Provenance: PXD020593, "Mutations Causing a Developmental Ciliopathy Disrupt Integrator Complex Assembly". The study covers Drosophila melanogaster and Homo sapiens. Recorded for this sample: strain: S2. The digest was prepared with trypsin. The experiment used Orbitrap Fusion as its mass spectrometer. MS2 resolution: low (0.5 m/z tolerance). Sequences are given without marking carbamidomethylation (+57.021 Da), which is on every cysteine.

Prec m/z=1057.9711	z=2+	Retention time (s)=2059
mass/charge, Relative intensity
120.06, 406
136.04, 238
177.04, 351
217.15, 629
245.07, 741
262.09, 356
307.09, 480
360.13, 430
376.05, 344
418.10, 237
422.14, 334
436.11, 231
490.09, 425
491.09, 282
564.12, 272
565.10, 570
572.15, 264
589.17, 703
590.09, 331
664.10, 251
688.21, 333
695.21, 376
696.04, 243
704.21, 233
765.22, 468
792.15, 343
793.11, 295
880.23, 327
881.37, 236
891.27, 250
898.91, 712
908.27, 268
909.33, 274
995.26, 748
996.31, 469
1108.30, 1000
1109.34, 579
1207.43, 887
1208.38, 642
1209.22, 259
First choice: GFDPFMNVVLDDTVEECK
Confidence: 99%
Precursor mass error: -2.8 ppm
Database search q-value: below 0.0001
Source protein: Probable small nuclear ribonucleoprotein G (SNRPG, Q9VXE0)
Residues whose order the peaks leave open: G1-F5, N7-V8, C17-K18
Explained peaks:
y2: 307.09
y3: 436.11
y4: 565.10
y5: 664.10
y6: 765.22
y7: 880.23
y8: 995.26
y9: 1108.30
y10: 1207.43
b5: 564.12
b6: 695.21
b8: 908.27
y3-H2O: 418.10
b7-NH3: 792.15
b8-NH3: 891.27
a2: 177.04
imm F: 120.06
y7 isotope: 881.37
y8 isotope: 996.31
y9 isotope: 1109.34
y10 isotope: 1208.38